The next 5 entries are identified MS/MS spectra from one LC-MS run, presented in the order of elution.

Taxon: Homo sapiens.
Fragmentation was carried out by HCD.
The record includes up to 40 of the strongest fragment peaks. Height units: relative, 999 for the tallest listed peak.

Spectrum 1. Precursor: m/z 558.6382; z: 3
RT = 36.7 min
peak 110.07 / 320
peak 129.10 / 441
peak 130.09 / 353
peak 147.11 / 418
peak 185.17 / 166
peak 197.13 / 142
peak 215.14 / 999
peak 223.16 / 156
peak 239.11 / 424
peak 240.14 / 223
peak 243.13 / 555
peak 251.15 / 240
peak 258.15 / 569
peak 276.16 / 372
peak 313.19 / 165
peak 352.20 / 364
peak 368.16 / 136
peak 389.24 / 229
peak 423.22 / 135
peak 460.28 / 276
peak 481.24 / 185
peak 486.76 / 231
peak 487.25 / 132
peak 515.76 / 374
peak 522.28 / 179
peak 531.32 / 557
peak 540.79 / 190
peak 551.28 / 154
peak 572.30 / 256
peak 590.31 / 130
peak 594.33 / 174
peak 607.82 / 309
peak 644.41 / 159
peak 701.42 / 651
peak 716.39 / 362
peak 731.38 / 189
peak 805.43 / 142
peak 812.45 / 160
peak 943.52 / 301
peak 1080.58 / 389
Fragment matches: [(215.14, "a2"), (701.42, "y7"), (258.15, "y2-H2O"), (531.32, "y5"), (243.13, "b2"), (129.10, "y1-H2O"), (239.11, "internal TH"), (147.11, "y1"), (1080.58, "y10"), (515.76, "b9^2"), (276.16, "y2"), (352.20, "internal THI"), (716.39, "y13^2"), (130.09, "y1-NH3"), (110.07, "imm. H"), (607.82, "b11^2"), (943.52, "y9"), (460.28, "y4"), (572.30, "b10^2"), (251.15, "internal HI"), (389.24, "y3"), (540.79, "y10^2"), (481.24, "b4"), (594.33, "b5"), (313.19, "internal GLAA"), (812.45, "y8-NH3"), (644.41, "y6"), (223.16, "internal HI-CO"), (368.16, "internal ETH"), (423.22, "b7^2"), (487.25, "b8^2")]
Sequence: LETHIHNQGLAAIEK
Estimated confidence: 0.99

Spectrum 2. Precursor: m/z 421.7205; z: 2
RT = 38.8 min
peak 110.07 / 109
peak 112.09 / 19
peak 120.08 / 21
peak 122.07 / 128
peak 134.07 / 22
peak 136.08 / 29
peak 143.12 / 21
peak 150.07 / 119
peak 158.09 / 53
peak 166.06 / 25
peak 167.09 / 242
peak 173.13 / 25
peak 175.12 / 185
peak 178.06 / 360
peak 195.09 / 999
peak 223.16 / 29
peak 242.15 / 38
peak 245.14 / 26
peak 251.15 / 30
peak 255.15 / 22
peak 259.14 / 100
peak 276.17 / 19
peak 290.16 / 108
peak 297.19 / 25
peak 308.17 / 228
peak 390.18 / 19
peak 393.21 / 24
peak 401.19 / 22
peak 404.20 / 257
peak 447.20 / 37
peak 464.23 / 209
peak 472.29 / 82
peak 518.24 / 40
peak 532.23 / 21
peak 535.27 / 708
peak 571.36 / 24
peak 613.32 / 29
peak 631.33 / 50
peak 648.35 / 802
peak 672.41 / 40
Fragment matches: [(195.09, "b2"), (648.35, "y6"), (535.27, "y5"), (167.09, "a2"), (308.17, "b3"), (464.23, "y4"), (175.12, "y1"), (110.07, "imm. H"), (290.16, "b3-H2O"), (259.14, "y2-NH3"), (158.09, "y1-NH3"), (631.33, "y6-NH3"), (518.24, "y5-NH3"), (242.15, "internal LAG"), (447.20, "y4-NH3"), (251.15, "internal HL"), (223.16, "internal HL-CO"), (393.21, "y7^2"), (276.17, "y2"), (112.09, "imm. R-NH3"), (390.18, "y3-NH3")]
Sequence: GHLAGMTR
Estimated confidence: 0.99

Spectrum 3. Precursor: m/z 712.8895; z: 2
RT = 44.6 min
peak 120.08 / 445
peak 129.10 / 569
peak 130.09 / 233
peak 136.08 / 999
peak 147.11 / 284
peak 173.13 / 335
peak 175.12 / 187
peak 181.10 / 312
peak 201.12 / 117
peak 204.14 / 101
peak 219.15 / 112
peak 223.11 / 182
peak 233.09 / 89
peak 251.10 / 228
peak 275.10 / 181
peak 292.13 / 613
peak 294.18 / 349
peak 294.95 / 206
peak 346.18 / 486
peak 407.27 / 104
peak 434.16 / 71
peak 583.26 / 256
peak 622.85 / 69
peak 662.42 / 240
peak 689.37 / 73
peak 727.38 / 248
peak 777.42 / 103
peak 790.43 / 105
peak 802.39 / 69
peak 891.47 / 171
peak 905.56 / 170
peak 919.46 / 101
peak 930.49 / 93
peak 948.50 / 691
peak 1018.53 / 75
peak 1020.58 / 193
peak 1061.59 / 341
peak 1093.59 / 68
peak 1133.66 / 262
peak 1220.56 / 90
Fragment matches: [(136.08, "imm. Y"), (948.50, "y9"), (129.10, "y1-H2O"), (346.18, "b3-H2O"), (1061.59, "y10"), (173.13, "internal SI-CO"), (147.11, "y1"), (130.09, "y1-NH3"), (251.10, "b2"), (223.11, "a2"), (891.47, "y8"), (201.12, "internal SI"), (790.43, "y7"), (204.14, "y2"), (930.49, "y9-H2O"), (233.09, "b2-H2O"), (689.37, "y6")]
Sequence: YSILGTTLKDEGK
Estimated confidence: 0.99

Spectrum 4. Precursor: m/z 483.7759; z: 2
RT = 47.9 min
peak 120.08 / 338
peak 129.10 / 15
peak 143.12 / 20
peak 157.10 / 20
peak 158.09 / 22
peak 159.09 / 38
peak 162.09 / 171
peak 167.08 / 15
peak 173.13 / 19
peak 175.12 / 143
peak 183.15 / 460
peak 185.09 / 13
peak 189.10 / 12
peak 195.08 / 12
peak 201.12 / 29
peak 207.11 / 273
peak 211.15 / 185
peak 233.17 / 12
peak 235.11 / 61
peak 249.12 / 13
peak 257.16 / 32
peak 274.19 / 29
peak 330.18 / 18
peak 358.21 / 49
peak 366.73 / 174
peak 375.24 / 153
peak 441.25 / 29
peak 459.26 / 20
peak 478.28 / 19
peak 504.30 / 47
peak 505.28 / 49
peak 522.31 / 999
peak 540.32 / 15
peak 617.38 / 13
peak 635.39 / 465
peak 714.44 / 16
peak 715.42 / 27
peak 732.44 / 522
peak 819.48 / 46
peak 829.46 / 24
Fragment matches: [(522.31, "y4"), (732.44, "y6"), (635.39, "y5"), (183.15, "internal PL-CO"), (120.08, "imm. F"), (207.11, "a2"), (211.15, "internal PL"), (366.73, "y6^2"), (375.24, "y3"), (175.12, "y1"), (235.11, "b2"), (505.28, "y4-NH3"), (358.21, "y3-NH3"), (504.30, "y4-H2O"), (819.48, "y7"), (257.16, "y2-NH3"), (274.19, "y2"), (201.12, "internal TV"), (715.42, "y6-NH3"), (158.09, "y1-NH3"), (157.10, "internal SP-CO"), (459.26, "internal PLFT"), (173.13, "internal TV-CO"), (714.44, "y6-H2O"), (167.08, "internal SP-H2O"), (185.09, "internal SP"), (249.12, "internal FT"), (617.38, "y5-H2O")]
Sequence: FSPLFTVR
Estimated confidence: 0.99

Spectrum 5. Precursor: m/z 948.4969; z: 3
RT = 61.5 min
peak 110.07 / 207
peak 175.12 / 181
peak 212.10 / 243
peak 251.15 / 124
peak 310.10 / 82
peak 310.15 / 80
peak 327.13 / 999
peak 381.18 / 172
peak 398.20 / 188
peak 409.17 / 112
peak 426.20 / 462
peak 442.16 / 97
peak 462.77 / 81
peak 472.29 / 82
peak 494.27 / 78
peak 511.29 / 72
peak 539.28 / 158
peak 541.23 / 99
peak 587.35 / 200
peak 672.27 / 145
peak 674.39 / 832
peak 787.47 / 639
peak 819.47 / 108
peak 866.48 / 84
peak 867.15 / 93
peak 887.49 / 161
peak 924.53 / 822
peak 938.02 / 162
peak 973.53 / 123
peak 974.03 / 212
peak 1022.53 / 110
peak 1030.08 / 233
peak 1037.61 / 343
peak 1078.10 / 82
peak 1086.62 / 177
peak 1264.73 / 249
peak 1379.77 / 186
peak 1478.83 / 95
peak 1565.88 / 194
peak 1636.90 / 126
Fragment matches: [(327.13, "internal DPN"), (674.39, "y6"), (924.53, "y8"), (787.47, "y7"), (426.20, "internal PNDV"), (1037.61, "y9"), (1264.73, "y11"), (212.10, "internal PN"), (1030.08, "y19^2"), (974.03, "y18^2 M+1"), (110.07, "imm. H"), (587.35, "y5"), (1565.88, "y14"), (1379.77, "y12"), (175.12, "y1"), (1086.62, "y20^2"), (938.02, "y17^2"), (887.49, "y16^2"), (539.28, "internal PNDVI"), (672.27, "b6"), (1636.90, "y15"), (251.15, "internal LH"), (973.53, "y18^2"), (442.16, "internal DPND"), (1478.83, "y13"), (866.48, "y24^3"), (1078.10, "y20-NH3^2"), (462.77, "y8^2"), (310.15, "internal ATH")]
Sequence: MDPNDVILATHASVDNLLHLSGLLER
Estimated confidence: 0.99